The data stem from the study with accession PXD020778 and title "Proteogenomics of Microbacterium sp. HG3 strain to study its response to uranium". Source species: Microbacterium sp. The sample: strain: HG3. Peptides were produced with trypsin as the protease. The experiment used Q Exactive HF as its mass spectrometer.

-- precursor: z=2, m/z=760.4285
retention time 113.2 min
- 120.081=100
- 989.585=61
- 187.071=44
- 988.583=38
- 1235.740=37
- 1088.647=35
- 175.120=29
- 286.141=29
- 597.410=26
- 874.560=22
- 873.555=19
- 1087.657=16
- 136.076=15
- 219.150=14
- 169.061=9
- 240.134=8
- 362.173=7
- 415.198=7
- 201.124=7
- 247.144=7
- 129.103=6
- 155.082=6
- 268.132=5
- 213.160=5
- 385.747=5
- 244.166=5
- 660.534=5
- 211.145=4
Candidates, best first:
* EGVFVDLYPLVLR: confident
Modifications: none
Mass error: -1.4 ppm
Bond coverage: 7 of 12
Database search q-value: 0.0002
Fragment assignments:
175.12,y(1) +R
597.41,y(5)
873.56,y(7) +LY
988.58,y(8) +D
1087.66,y(9) +V
187.07,b(2) +EG
286.14,b(3) +V
169.06,b(2)-H2O
268.13,b(3)-H2O
415.20,b(4)-H2O
211.15,int. PL
213.16,int. LV
219.15,int. VF-CO
247.14,int. VF
362.17,int. FVD
120.08,Imm-F
136.08,Imm-Y